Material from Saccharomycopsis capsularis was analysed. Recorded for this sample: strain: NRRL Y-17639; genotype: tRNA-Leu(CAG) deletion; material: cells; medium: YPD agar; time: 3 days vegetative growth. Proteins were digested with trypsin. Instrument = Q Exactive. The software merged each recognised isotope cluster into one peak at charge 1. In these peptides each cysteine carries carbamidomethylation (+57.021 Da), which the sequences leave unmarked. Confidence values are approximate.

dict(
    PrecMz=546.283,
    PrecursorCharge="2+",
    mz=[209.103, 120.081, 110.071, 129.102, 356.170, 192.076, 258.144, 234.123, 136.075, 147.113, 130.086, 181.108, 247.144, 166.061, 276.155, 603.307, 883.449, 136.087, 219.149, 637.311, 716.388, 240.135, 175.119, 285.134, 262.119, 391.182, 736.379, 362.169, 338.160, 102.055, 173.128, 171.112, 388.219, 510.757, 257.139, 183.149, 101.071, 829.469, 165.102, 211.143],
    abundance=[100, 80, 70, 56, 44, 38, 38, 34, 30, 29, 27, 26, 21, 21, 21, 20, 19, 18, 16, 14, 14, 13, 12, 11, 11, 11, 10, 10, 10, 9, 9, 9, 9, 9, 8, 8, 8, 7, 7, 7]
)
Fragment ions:
ion	m/z
b(2)	209.103
F immonium	120.081
H immonium	110.071
y(1)-H2O	129.102
b(3)	356.170
y(2)-H2O	258.144
y(1)	147.113
y(1)-NH3	130.086
a(2)	181.108
FV internal	247.144
y(2)	276.155
y(7)	883.449
FV-CO internal	219.149
y(5)	637.311
HF internal	285.134
y(3)	391.182
y(6)	736.379
FVD internal	362.169
b(3)-H2O	338.160
E immonium	102.055
y(8)(2+)	510.757
HF-CO internal	257.139
Interpretation: AHFVFVDEK
P(correct): 90%
Also possible: none
Mods: none | Explained intensity: 70% | Bond coverage: 7 of 8 | Source protein: Zn(2+) transporter (DASC09_062980, A0AAV5QVX8) | Observed mass: 1090.551 Da | Order taken from the database: F5-V6